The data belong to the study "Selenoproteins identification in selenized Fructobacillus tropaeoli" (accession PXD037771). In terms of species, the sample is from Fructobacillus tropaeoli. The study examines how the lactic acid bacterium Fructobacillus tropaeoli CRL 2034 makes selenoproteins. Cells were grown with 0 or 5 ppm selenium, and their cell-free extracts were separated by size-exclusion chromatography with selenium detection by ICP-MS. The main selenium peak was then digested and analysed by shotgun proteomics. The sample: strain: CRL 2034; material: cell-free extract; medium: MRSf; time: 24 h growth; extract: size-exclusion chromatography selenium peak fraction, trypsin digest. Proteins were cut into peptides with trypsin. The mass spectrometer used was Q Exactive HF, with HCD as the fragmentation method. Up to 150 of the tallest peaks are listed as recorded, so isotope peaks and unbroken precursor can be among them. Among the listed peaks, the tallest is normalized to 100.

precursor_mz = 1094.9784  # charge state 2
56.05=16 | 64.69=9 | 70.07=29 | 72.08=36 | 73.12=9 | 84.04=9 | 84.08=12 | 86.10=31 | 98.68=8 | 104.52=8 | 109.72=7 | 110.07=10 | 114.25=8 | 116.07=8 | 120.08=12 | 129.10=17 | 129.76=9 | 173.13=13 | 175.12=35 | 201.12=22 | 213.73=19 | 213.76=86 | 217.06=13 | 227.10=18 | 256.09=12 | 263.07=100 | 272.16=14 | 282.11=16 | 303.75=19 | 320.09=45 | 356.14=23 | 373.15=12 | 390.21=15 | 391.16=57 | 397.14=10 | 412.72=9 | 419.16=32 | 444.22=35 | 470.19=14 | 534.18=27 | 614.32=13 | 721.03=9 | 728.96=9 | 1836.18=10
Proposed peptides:
- M[Oxidation]DGVDPEEYSAFAFGLGPDR (confidence 0.90)
Modified residues: oxidation on M1; Formula: C96H137N23O34S; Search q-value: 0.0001; Neutral mass: 2187.942 Da
Peak labels:
imm P 70.07
imm V 72.08
imm E-18 84.04
imm L/I 86.10
imm F 120.08
y1 175.12
internal-PE 227.10
b3-64 256.09
b2 263.07
b3 320.09
internal-PEE 356.14
a4 391.16
b4 419.16
y4 444.22
b5-64 470.19
b5 534.18
y6 614.32